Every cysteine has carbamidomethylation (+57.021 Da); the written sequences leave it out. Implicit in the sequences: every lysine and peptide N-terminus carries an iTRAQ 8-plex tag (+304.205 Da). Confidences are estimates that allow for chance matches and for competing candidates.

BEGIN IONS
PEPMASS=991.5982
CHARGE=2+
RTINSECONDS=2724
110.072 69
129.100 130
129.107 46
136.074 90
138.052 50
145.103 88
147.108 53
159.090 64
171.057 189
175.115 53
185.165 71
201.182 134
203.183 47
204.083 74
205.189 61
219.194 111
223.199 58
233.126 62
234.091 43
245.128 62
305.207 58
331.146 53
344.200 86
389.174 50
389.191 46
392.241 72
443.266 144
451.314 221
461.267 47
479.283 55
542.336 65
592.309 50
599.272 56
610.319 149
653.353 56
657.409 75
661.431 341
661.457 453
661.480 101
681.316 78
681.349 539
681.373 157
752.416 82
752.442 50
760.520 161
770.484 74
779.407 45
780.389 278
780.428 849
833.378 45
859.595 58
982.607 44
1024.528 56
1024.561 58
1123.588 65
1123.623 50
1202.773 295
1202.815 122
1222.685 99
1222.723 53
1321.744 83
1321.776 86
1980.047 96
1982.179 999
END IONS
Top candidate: SSMAVPFVVVPLK
Match confidence: 99%
Modifications: only the fixed ones
Theoretical neutral mass: 1981.1896 Da
Precursor error: -3.9 ppm
Source protein: Complement C3 (C3, A0ABI8ASK7)
Position in protein: 893-905
Species: Felis catus
Precursor neutral mass: 1981.182 Da
Order not fixed by the main ion series: P6-F7, P11-L12
Identified fragments:
ion	m/z
y1	451.31
y3	661.46
y4	760.52
y5	859.60
y8	1202.77
b1	392.24
b2	479.28
b3	610.32
b4	681.35
b5	780.43
b7	1024.53
b8	1123.62
b9	1222.69
b10	1321.74
b2-H2O	461.27
b3-H2O	592.31
prec-H2O^2	982.61
int VPFV	443.27
int PFVVV	542.34

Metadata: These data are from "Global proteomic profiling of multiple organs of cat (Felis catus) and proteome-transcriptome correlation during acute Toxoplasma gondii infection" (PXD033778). Biological source: Felis catus. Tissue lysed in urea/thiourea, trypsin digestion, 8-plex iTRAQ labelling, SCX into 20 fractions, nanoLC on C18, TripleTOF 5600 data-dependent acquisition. Conditions of this sample: time: 7 days post-infection. Digestion: trypsin. Instrument used: TripleTOF 5600.